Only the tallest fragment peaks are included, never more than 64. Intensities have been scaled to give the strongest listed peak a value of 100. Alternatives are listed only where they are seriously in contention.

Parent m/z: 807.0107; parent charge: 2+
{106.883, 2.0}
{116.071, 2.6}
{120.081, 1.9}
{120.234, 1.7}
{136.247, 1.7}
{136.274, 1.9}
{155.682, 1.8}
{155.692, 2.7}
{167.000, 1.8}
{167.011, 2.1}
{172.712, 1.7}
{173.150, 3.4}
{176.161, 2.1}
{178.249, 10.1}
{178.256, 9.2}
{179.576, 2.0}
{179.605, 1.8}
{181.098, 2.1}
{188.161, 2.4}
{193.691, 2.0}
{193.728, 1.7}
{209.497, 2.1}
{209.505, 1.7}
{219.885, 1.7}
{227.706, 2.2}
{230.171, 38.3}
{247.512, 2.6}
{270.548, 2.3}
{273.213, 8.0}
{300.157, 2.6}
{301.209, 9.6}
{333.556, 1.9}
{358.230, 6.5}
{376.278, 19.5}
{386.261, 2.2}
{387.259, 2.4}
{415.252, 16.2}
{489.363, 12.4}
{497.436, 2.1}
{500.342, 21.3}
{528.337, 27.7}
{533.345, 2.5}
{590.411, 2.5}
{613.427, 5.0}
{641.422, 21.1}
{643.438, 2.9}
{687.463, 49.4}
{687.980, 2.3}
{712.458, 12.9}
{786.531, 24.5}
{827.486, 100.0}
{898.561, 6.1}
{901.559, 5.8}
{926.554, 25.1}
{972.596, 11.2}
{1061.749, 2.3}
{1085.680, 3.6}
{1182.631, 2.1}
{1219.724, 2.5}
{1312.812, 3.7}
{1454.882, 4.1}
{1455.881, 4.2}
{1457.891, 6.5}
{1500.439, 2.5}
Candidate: [TMT6plex]-AGGLLADVPTLK[TMT6plex] (confidence 99%)
Mods: a TMT 6/10/11-plex tag on the N-terminus and a TMT 6/10/11-plex tag on K12
Molecular formula: C68[13C]8H131N15[15N]2O20
Mass error: +6.4 ppm
Bonds covered: 11 of 11
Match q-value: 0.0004
Measured neutral mass: 1612.007 Da
Residues the ladder does not order: none
Peak labels:
- 230.17: whole tag
- 273.21: a1+
- 300.16: internal LAD
- 301.21: b1+
- 358.23: b2+
- 376.28: y1+
- 387.26: a3+
- 415.25: b3+
- 489.36: y2+
- 500.34: a4+
- 528.34: b4+
- 590.41: y3+
- 613.43: a5+
- 641.42: b5+
- 687.46: y4+
- 712.46: b6+
- 786.53: y5+
- 827.49: b7+
- 898.56: a8+
- 901.56: y6+
- 926.55: b8+
- 972.60: y7+
- 1085.68: y8+
- 1219.72: b11-H2O+
- 1312.81: y11+

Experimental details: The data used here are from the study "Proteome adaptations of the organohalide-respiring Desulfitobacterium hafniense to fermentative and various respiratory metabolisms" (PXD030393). The sample material stems from Desulfitobacterium hafniense DCB-2. Recorded for this sample: strain: DCB-2; material: cells; extract: OFF-Gel peptide fraction; fraction: 06. Protease used: trypsin. Mass spectrometer: Orbitrap Fusion Lumos. Fragmentation method: HCD.